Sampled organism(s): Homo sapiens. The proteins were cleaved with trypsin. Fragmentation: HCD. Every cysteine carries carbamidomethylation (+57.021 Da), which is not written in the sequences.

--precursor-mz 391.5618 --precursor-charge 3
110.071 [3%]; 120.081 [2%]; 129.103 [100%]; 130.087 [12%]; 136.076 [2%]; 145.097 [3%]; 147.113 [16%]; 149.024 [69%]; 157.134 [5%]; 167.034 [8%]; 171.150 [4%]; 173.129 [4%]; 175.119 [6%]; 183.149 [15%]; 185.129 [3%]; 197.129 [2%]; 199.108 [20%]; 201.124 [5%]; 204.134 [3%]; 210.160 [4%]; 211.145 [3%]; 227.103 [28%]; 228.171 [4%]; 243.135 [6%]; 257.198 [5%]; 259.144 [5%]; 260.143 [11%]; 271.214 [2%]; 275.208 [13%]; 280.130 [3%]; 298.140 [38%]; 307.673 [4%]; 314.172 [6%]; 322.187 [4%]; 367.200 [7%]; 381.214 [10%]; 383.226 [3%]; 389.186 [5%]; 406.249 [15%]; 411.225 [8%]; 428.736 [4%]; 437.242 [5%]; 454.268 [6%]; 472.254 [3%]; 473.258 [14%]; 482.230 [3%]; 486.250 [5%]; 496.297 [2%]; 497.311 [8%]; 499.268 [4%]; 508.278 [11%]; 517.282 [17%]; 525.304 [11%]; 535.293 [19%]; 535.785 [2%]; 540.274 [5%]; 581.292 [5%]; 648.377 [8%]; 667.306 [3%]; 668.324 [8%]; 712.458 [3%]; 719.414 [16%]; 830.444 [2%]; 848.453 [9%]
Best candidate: KVPEALEMKK, 99%
Chemical formula: C52H93N13O15S | Mass error: +0.1 ppm | Share of listed intensity explained: 56% | Bonds covered: 8 of 9 | Protein match: Gamma-aminobutyric acid receptor subunit alpha-3 (GABRA3, P34903) | Location: 373-382 | Taxon: Homo sapiens | Precursor neutral mass: 1171.664 Da | Stretches of unproven order: K1-V2
Ion assignments: 129.103 -> y1-H2O, 298.140 -> internal PEA, 535.293 -> y4, 517.282 -> y4-H2O, 147.113 -> y1, 719.414 -> y6, 406.249 -> y3, 473.258 -> y8^2, 275.208 -> y2, 130.087 -> y1-NH3, 525.304 -> b5, 508.278 -> b5-NH3, 848.453 -> y7, 411.225 -> internal PEAL, 497.311 -> a5, 648.377 -> y5, 454.268 -> b4, 314.172 -> internal EAL, 389.186 -> internal EMK, 257.198 -> y2-H2O, 259.144 -> y4-H2O^2, 437.242 -> b4-NH3, 228.171 -> b2, 210.160 -> b2-H2O, 280.130 -> internal PEA-H2O, 211.145 -> b2-NH3, 830.444 -> y7-H2O